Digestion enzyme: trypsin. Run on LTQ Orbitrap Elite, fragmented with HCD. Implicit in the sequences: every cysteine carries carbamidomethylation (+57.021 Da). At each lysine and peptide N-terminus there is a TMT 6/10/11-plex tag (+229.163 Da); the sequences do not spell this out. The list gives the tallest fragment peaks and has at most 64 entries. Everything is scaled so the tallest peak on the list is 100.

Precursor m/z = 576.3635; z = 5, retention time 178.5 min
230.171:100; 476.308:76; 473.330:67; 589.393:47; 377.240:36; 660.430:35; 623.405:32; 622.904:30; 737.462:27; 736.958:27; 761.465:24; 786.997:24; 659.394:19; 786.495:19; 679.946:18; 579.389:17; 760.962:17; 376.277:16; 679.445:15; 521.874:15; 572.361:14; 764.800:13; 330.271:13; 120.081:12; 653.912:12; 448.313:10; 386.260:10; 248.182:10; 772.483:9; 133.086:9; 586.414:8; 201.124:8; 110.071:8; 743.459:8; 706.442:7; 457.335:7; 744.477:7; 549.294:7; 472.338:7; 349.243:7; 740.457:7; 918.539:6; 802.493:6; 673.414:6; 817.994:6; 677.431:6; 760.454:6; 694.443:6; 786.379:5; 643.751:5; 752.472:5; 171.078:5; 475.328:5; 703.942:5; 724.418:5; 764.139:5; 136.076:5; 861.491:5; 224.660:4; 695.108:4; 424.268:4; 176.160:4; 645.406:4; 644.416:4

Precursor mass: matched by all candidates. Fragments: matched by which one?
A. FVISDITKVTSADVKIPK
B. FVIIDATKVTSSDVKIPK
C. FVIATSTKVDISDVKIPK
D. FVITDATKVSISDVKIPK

Option C, FVIATSTKVDISDVKIPK.

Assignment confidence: secure
Ion assignments: 230.17 [tag ion] | 476.31 [b2] | 473.33 [y2] | 589.39 [b3] | 377.24 [b1] | 660.43 [b4] | 623.41 [y7^2 M+1] | 622.90 [y7^2] | 737.46 [y9^2 M+1] | 736.96 [y9^2] | 761.47 [b10^2 M+1] | 787.00 [y10^2 M+1] | 659.39 [internal SDVK] | 786.50 [y10^2] | 679.95 [y8^2 M+1] | 579.39 [y6^2] | 760.96 [b10^2] | 376.28 [y1] | 679.45 [y8^2] | 521.87 [y5^2] | 572.36 [internal KVD] | 764.80 [b15^3] | 120.08 [imm(F)] | 653.91 [b8^2] | 448.31 [a2] | 586.41 [y3] | 201.12 [internal IS] | 706.44 [y13^3] | 457.34 [internal KV] | 472.34 [y4^2] | 349.24 [a1] | 918.54 [b13^2] | 802.49 [b16^3] | 673.41 [internal TKVD] | 677.43 [y12^3] | 694.44 [b9-H2O^2] | 643.75 [y11^3]